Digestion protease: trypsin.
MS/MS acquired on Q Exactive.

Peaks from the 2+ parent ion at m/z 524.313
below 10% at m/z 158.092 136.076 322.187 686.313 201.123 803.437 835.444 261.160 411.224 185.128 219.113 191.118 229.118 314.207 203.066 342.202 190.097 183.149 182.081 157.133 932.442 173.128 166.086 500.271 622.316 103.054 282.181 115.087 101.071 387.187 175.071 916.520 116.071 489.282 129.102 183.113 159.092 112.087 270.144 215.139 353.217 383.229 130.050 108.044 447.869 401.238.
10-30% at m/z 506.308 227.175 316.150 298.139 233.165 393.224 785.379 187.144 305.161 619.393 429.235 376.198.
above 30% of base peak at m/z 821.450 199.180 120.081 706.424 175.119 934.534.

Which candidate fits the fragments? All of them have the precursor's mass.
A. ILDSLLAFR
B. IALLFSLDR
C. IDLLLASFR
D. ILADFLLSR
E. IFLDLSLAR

The answer is A. Looking at matched b and y ions, we get 11 for A, 3 for B, 6 for C, 5 for D and 3 for E.

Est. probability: 99%
Fragment matches: 112.087: Imm-R-NH3, 120.081: Imm-F, 157.133: internal LA-CO, 158.092: y1-NH3, 173.128: internal SL-CO, 175.071: internal DS-CO, 175.119: y1, 183.113: internal SL-H2O, 185.128: internal LA, 191.118: internal AF-CO, 199.180: a2, 201.123: internal SL, 203.066: internal DS, 219.113: internal AF, 227.175: b2, 229.118: internal LD, 298.139: internal LDS-H2O, 305.161: y2-NH3, 314.207: a3, 316.150: internal LDS, 322.187: y2, 342.202: b3, 376.198: y3-NH3, 393.224: y3, 401.238: a4, 429.235: b4, 489.282: y4-NH3, 506.308: y4, 619.393: y5, 706.424: y6, 803.437: y7-H2O, 821.450: y7, 916.520: y8-H2O, 934.534: y8